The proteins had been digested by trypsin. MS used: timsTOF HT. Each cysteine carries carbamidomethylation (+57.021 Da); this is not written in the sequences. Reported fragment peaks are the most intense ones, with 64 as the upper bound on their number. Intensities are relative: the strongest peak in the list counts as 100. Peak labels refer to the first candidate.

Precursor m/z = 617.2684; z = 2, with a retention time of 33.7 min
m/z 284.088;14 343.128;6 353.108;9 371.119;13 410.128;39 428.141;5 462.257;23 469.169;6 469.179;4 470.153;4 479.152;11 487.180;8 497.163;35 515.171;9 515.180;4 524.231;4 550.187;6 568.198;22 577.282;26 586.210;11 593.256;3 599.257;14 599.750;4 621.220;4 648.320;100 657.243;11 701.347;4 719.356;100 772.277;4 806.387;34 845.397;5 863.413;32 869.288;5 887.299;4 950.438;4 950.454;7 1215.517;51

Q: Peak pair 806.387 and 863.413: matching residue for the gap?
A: Observed 57.026, residue mass 57.021, matched to glycine (G).

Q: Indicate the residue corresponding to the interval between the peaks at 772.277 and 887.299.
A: The distance between the peaks is 115.022, which fits the residue mass of aspartate (D), 115.027.

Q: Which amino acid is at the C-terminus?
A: Residue: lysine (K).

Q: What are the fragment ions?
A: y4 (462.26), y5 +D (577.28), y6 +A (648.32), y7 +A (719.36), y8 +S (806.39), y9 +G (863.41), y10 +S (950.44), b3 +(pyro)-QGD (284.09), b4 +S (371.12), b5 +G (428.14), b6 +S (515.17), b7 +A (586.21), b8 +A (657.24), b9 +D (772.28), b10 +D (887.30), y7-18 (701.35), y9-18 (845.40), y11-18^2+ (524.23), b4-18 (353.11), b5-18 (410.13), b6-18 (497.16), b7-18 (568.20), b10-18 (869.29), a6 (487.18)

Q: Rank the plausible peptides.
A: (pyro)-QGDSGSAADDLSK - very strong

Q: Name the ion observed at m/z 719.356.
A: The signal at m/z 719.356 is annotated y7: the last 7 residues (AADDLSK), charge 1+.

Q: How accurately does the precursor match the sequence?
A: theoretical_mz=617.2651; error=+5.3 ppm.

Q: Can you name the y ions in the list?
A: y4, y5, y6, y7, y8, y9 and y10.

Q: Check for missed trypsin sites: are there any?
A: It has none.